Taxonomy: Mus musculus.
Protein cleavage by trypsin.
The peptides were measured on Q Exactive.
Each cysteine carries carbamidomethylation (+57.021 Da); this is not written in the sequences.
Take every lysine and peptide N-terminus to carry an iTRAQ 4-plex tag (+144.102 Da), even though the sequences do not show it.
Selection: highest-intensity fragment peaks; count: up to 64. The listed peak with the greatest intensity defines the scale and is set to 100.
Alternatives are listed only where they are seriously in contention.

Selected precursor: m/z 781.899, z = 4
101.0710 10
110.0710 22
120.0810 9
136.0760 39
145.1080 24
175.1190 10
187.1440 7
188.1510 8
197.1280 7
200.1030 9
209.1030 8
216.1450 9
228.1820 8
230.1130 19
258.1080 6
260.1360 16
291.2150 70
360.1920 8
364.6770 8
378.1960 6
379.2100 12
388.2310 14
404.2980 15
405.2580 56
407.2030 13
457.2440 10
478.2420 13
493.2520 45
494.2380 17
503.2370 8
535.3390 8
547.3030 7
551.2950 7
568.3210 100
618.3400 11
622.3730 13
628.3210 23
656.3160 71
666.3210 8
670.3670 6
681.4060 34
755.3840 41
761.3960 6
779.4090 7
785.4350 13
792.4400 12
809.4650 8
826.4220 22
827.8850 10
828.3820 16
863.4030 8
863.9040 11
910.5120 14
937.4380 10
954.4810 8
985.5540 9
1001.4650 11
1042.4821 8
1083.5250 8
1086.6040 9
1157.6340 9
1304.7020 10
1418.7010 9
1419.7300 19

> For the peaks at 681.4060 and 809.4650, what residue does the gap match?
Subtraction gives 128.0590, which matches the residue mass of glutamine (Q) (128.0586).

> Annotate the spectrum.
mz,ion
101.07,immonium Q
110.07,immonium H
120.08,immonium F
136.08,immonium Y
145.11,intact tag
188.15,a1
200.10,int. AQ
209.10,int. HA
216.15,b1
230.11,int. QT
258.11,int. QE
291.22,y1
379.21,b2
388.23,y2-NH3
405.26,y2
493.25,b3
551.30,y3-NH3
568.32,y3
618.34,y9-NH3^2
628.32,a4
656.32,b4
681.41,y4
755.38,b5
792.44,y5-NH3
809.47,y5
826.42,b6
827.89,b13^2
828.38,b13^2 13C
863.40,b14^2
863.90,b14^2 13C
910.51,y6
954.48,b7
1042.48,b17-H2O^2
1083.53,b8

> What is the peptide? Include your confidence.
AYNYVAQEVDGYHAFQTLTQIYNK
P(correct): 99%